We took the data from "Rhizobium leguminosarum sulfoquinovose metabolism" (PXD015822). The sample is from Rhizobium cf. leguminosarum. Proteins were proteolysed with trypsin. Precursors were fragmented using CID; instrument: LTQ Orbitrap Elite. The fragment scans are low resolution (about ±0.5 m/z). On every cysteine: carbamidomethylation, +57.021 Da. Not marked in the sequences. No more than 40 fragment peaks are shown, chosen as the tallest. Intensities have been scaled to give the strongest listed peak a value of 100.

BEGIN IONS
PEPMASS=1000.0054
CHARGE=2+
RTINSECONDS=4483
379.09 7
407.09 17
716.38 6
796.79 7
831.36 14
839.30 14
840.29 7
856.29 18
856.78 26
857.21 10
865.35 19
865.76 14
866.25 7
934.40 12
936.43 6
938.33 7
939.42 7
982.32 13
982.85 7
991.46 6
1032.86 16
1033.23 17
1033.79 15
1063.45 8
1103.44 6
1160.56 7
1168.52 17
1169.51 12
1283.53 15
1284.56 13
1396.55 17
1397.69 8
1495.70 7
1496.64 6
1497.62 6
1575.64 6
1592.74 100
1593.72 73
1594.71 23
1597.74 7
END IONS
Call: GLVHPVIDTEVSFSDIDR, probability 90%
Modified residues: none; Elemental formula: C88H139N23O30; Precursor mass error: -4.8 ppm; Cleavages seen: 8 of 17; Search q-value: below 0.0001; Observed mass: 1997.996 Da; Order not shown by the fragments: G1-V3, T9-E10, S12-R18
Peak annotations:
y7: 839.30
y8: 938.33
y10: 1168.52
y11: 1283.53
y12: 1396.55
y13: 1495.70
y14: 1592.74
y14^2: 796.79
y15^2: 865.35
b4: 407.09
b7: 716.38
b8: 831.36
b11: 1160.56
y14-17: 1575.64
y15-18^2: 856.29
a4: 379.09
y7 isotope: 840.29
y10 isotope: 1169.51
y11 isotope: 1284.56
y12 isotope: 1397.69
y13 isotope: 1496.64
y14 isotope: 1593.72